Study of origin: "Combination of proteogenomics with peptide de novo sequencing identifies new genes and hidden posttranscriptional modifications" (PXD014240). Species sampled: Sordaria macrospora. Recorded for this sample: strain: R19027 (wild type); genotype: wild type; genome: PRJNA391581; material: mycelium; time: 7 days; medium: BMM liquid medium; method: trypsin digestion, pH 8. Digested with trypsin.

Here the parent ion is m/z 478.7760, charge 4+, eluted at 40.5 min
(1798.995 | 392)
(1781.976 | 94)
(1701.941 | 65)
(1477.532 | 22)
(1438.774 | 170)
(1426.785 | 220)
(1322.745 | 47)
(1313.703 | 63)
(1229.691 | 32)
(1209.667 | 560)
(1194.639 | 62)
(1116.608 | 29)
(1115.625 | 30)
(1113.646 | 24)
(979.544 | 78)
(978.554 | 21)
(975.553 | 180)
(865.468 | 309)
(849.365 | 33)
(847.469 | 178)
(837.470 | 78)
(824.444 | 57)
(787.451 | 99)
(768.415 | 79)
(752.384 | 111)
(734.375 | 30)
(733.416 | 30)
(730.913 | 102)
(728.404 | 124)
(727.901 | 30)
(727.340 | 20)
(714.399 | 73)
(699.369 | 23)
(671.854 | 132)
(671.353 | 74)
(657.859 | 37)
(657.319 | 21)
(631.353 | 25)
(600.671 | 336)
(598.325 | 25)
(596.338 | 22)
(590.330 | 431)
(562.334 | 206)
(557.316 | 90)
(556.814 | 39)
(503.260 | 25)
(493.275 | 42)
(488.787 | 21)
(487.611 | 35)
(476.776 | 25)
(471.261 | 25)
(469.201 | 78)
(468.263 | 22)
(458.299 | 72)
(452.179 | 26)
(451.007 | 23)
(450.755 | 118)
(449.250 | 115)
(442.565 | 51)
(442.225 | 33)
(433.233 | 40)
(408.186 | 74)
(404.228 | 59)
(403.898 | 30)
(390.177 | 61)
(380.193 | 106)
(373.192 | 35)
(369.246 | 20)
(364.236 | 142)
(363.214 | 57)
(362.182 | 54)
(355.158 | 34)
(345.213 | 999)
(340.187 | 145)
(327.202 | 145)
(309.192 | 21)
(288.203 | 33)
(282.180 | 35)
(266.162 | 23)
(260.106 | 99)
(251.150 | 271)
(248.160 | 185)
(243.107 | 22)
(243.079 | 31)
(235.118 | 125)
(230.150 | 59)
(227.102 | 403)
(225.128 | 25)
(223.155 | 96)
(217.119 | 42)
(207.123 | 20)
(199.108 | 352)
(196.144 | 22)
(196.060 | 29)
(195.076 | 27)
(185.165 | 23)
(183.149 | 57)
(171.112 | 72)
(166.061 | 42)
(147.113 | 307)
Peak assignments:
147.11: y1+
248.16: y2+
345.21: y3+
458.30: y4+
733.42: y6+
847.47: y7+
975.55: y8+
556.81: y9++
1209.67: y10+
403.90: y10+++
1322.75: y11+
1701.94: y14+
1799.00: y15+
340.19: b3+
590.33: b5+
727.90: b12++
230.15: y2-H2O+
327.20: y3-H2O+
596.34: y10-H2O++
1781.98: y15-NH3+
824.44: b14-NH3++
183.15: a2+
562.33: a5+
171.11: int. PT-CO
199.11: int. PT
207.12: int. PH-CO
223.16: int. LH-CO
227.10: int. PE
235.12: int. PH
243.11: int. NQ
251.15: int. LH
266.16: int. HK
362.18: int. ELH-H2O
363.21: int. PHK
364.24: int. LHL
380.19: int. ELH
390.18: int. NQF
493.28: int. ELHL
503.26: int. NQFI
752.38: int. PHKNQF
Proposed sequence: IPELHLPHKNQFIPTK, 0.99
PTMs: none; Elemental formula: C90H142N24O22; Calculated mass: 1911.0731 Da; Share of listed intensity explained: 63%; Backbone bonds with an ion: 13 of 15; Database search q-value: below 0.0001; Protein: Uncharacterized protein (SMACR_12071, A0A8S8ZY69); Organism: Sordaria macrospora; Neutral mass: 1911.075 Da